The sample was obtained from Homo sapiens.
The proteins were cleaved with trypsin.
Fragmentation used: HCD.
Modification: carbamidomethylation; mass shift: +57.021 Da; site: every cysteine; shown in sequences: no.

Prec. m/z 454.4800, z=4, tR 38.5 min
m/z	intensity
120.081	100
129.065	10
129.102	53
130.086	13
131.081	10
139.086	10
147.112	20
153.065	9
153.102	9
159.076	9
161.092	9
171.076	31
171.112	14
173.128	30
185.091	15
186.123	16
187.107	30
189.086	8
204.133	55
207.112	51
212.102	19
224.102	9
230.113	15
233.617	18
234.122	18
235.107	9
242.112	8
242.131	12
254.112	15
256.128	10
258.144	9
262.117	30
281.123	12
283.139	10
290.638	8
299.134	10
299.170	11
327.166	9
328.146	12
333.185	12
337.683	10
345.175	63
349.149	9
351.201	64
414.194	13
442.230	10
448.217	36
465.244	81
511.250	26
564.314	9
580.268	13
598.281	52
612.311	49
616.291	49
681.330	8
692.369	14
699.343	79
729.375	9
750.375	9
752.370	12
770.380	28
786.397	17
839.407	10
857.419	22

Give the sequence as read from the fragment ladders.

Precursor at m/z 454.4800 and 4+, hence neutral mass 1813.891 Da.

y ladder (C-terminus first), start = water + proton (19.018):
y1 147.112: +128.094 = K
y2 204.133: +57.021 = G
y3 351.201: +147.068 = F
y4 465.244: +114.043 = N
y5 612.311: +147.067 = F
y6 699.343: +87.032 = S
y7 770.380: +71.037 = A
How far from the last y ion to MH+? 1044.52 = an unread stretch

b ladder from the N-terminus, baseline proton = 1.007:
b ion 345.175: +344.168 = an unread stretch
b ion 442.230: +97.055 = P
b ion 616.291: +174.061 = tentatively S + S
b ion 729.375: +113.084 = L/I
b ion 786.397: +57.022 = G

Given the precursor mass, the b ion at 786.397 and the y ion at 770.380 break bonds that are 259.13 apart: maybe K + M; order not shown

The steps fix {344.168}P{174.061}LG{259.13}ASFNFGK, where a mass stands for residues that they leave open. Leu and Ile weigh the same, so both are written L.

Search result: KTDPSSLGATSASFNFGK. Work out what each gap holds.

The gap of 344.168 is KTD, calculated 344.170.
The gap of 174.061 is SS, calculated 174.064.
The gap of 259.13 is ATS, calculated 259.117.
The whole peptide comes to 1813.885 Da, against 1813.891 measured.

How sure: 90%
Explained peaks:
immonium F 120.081
internal-GA 129.065
y1-H2O 129.102
y1-NH3 130.086
internal-SA-CO 131.081
y1 147.112
internal-SA 159.076
internal-TS-CO 161.092
internal-TS-H2O 171.076
internal-LG 171.112
internal-PS 185.091
y2-H2O 186.123
y2-NH3 187.107
internal-TS 189.086
y2 204.133
internal-SF-CO 207.112
internal-GAT-H2O 212.102
internal-GAT 230.113
internal-FN-CO 234.122
internal-SF 235.107
b5-H2O(2+) 256.128
internal-SLG 258.144
internal-FN 262.117
b3-H2O 327.166
b3-NH3 328.146
b3 345.175
internal-SFN 349.149
y3 351.201
b4 442.230
y4-NH3 448.217
y4 465.244
b5-H2O 511.250
b6-H2O 598.281
y5 612.311
b6 616.291
y6-H2O 681.330
y6 699.343
b7 729.375
y7-H2O 752.370
y7 770.380
b8 786.397
y8-H2O 839.407